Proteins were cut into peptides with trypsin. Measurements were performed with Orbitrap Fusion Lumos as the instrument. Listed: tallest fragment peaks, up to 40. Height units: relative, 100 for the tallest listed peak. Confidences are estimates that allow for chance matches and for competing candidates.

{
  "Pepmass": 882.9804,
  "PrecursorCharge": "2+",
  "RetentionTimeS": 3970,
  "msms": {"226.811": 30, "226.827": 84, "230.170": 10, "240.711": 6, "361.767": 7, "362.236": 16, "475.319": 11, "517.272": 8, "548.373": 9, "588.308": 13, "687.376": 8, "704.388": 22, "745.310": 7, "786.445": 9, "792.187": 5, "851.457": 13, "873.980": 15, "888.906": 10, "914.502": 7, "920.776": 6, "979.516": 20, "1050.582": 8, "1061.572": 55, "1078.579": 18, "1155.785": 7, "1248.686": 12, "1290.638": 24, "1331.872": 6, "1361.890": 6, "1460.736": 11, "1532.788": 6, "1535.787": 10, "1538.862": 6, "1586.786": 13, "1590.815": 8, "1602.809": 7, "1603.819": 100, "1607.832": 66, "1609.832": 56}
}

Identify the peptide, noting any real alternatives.
(tmtpro)-GLGGDFQVVAGPSTR
Match confidence: 99%

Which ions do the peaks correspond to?
517.272 y5, 588.308 y6, 687.376 y7, 786.445 y8, 914.502 y9, 1061.572 y10, 1290.638 y13, 362.236 b1, 475.319 b2, 704.388 b5, 851.457 b6, 979.516 b7, 1078.579 b8, 1248.686 b10, 1050.582 a8, 873.980 precursor-H2O(2+)

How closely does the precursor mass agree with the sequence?
Since the calculated m/z is 882.9818, the error works out to -1.6 ppm.